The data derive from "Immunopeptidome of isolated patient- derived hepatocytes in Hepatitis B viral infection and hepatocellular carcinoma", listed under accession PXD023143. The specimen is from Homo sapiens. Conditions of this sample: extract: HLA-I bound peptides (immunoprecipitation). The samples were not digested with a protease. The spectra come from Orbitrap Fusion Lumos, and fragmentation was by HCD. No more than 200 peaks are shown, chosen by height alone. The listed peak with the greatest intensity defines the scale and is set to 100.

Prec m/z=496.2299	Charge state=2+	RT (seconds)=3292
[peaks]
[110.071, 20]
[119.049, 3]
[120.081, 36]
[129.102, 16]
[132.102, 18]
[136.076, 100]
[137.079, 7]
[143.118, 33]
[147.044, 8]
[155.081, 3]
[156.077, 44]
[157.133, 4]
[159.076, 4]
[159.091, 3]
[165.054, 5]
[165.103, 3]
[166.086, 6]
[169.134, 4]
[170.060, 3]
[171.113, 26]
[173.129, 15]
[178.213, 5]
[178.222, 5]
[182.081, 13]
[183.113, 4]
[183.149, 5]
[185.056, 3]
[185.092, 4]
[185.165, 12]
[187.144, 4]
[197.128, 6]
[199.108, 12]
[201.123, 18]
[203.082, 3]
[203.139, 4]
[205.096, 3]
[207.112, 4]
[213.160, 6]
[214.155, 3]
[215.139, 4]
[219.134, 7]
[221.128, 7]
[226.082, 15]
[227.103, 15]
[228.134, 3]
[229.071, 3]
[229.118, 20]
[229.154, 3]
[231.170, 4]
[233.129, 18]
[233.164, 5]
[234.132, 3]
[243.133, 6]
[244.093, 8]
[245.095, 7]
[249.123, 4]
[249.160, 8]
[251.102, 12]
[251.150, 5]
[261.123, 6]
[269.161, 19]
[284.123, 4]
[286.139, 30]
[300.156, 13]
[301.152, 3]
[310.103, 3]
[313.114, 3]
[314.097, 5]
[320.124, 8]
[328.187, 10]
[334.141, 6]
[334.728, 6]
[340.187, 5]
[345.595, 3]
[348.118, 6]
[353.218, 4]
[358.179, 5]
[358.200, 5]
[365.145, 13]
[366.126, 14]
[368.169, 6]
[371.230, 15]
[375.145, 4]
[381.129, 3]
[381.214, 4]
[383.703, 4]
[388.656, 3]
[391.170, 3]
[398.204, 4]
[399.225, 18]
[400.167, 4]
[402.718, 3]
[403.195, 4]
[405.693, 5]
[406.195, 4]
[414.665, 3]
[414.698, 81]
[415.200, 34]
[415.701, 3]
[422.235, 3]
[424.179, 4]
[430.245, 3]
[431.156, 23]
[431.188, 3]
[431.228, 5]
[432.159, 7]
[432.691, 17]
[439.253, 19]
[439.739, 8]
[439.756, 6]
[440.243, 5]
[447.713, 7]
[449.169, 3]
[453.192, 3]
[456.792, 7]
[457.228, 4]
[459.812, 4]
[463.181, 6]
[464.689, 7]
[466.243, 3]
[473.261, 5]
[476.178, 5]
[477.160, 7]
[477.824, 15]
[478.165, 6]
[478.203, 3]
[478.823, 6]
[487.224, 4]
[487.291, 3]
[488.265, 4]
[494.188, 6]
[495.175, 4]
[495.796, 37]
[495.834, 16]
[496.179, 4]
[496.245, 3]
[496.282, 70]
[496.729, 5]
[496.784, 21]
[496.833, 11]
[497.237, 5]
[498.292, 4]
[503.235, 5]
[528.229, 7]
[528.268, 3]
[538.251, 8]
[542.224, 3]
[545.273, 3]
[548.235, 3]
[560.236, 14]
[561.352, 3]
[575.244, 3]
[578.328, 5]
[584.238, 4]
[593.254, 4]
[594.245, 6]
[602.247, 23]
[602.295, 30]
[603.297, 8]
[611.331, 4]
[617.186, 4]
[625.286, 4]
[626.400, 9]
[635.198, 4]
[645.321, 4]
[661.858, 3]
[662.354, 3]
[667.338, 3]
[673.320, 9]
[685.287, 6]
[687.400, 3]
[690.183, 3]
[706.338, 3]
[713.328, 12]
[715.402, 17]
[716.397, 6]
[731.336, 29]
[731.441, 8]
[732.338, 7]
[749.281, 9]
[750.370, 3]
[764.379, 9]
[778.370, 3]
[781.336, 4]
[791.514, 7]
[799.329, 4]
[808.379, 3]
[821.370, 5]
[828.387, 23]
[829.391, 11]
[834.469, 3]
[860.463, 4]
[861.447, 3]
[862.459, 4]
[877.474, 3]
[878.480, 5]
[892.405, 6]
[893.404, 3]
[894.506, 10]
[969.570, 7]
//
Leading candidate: YPEGFEIH (99%)
Mods: none; Precursor mass error: +0.6 ppm; Bonds covered: 7 of 7; Source protein: Long-chain-fatty-acid--CoA ligase 4 (ACSL4, O60488); Species: Homo sapiens; Residues the ladder does not order: none
Fragment ions: H immonium (110.07), F immonium (120.08), Y immonium (136.08), Y immonium 13C (137.08), y1 (156.08), a2 (233.13), a2 13C (234.13), y2-H2O (251.15), b2 (261.12), y2 (269.16), int PEG (284.12), int EGF (334.14), y3 (398.20), y7-H2O++ (405.69), y7-H2O++ 13C (406.20), y7++ (414.70), y7++ 13C (415.20), y7++ 13C2 (415.70), int EGFE (463.18), precursor-H2O++ (487.22), y4 (545.27), int PEGFE (560.24), y5 (602.30), y5 13C (603.30), int PEGFEI (673.32), y6-H2O (713.33), y6 (731.34), y6 13C (732.34), y7 (828.39), y7 13C (829.39)